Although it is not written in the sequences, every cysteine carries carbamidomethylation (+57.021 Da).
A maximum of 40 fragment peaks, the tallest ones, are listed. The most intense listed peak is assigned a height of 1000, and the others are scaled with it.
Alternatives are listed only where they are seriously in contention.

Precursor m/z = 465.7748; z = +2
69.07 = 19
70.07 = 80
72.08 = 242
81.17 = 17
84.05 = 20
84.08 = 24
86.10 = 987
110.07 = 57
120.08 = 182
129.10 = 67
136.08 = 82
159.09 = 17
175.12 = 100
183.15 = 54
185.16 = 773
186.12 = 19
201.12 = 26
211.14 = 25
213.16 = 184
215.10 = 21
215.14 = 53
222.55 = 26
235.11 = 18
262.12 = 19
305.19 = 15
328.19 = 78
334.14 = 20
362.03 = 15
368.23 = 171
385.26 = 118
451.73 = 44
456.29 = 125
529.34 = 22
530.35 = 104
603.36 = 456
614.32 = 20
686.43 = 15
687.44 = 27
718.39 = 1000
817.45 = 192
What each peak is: 718.39 -> y6, 86.10 -> L/I immonium, 185.16 -> a2, 603.36 -> y5, 72.08 -> V immonium, 817.45 -> y7, 213.16 -> b2, 120.08 -> F immonium, 368.23 -> y3-NH3, 456.29 -> y4, 385.26 -> y3, 175.12 -> y1, 70.07 -> P immonium, 328.19 -> b3, 183.15 -> int(PL-CO), 211.14 -> int(PL), 215.10 -> int(VD), 334.14 -> int(DFA)
Best candidate: IVDFAPLR
Probability correct: 0.99
Runners-up: n/a
Modifications: none
Chemical formula: C44H71N11O11
Monoisotopic mass: 929.5335 Da
Error: +1.7 ppm
Backbone bonds with an ion: 6 of 7
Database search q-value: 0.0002
Source protein: 3-beta hydroxysteroid dehydrogenase/isomerase domain-containing protein (SMACR_04938, A0A8S8ZI22)
Location: 106-113
Taxon: Sordaria macrospora
Measured neutral mass: 929.535 Da

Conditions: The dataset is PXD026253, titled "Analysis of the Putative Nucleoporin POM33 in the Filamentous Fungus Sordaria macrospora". Sample source (organism): Sordaria macrospora. Enzymatic digestion was performed using trypsin. The experiment used Q Exactive HF as its mass spectrometer. These are deconvoluted peaks, so an ion of higher charge, the precursor included, can appear at its 1+ m/z.